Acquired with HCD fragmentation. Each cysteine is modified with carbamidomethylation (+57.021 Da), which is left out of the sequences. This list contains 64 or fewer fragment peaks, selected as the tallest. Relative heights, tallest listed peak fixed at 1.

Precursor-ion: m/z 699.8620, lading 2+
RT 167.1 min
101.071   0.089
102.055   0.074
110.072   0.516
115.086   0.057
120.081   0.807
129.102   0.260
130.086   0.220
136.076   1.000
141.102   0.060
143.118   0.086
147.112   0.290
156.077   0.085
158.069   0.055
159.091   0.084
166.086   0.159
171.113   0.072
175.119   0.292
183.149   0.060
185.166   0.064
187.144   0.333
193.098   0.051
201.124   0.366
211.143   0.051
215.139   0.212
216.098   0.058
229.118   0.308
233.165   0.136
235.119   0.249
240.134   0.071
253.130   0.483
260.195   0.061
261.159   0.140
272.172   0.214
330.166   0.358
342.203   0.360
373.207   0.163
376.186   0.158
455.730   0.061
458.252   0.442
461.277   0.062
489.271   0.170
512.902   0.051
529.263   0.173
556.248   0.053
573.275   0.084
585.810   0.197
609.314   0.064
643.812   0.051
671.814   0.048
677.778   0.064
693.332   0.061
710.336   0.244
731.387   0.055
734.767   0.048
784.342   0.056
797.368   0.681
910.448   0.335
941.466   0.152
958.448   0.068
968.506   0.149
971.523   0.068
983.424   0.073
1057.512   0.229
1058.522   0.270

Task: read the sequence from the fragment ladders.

In neutral form, the 2+ precursor at m/z 699.8620 has a mass of 1397.709 Da.

y series, C-terminal residue first, counted from water plus a proton (19.018):
y1 175.119: +156.101 = R
y2 272.172: +97.053 = P
y3 458.252: +186.080 = W
y4 573.275: +115.023 = D
y5 710.336: +137.061 = H
y6 797.368: +87.032 = S
y7 910.448: +113.080 = L/I
y8 1057.512: +147.064 = F
Step from the last y ion to MH+: 341.20 = an unassigned stretch

With a proton (1.007) as the starting point, the b ladder from the N-terminus reads:
b2 229.118: +228.111 = perhaps D + L/I, or E + V, or M + P (order unknown)
b3 342.203: +113.085 = L/I
b4 489.271: +147.068 = F
b ion 941.466: +452.195 = an unassigned stretch
(MH+ - H2O) less the final b ion: 439.24 = an unassigned stretch

Result: (228.111 Da)LFLSHDWPR, incomplete where a mass is shown. Read L as L or I.

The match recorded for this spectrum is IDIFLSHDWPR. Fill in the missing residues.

The gap of 228.111 is ID, calculated 228.111.
The whole peptide comes to 1397.709 Da, against 1397.709 measured.

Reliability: secure
Marked peaks:
y1: 175.119
y2: 272.172
y3: 458.252
y4: 573.275
y5: 710.336
y6: 797.368
y7: 910.448
y7++: 455.730
y8: 1057.512
y8++: 529.263
y9++: 585.810
b2: 229.118
b3: 342.203
b4: 489.271
b8: 941.466
y4-NH3: 556.248
a2: 201.124
a4: 461.277
IF-CO internal: 233.165
IF internal: 261.159
DIF internal: 376.186
Imm-H: 110.072
Imm-F: 120.081
Imm-W: 159.091
y8 13C: 1058.522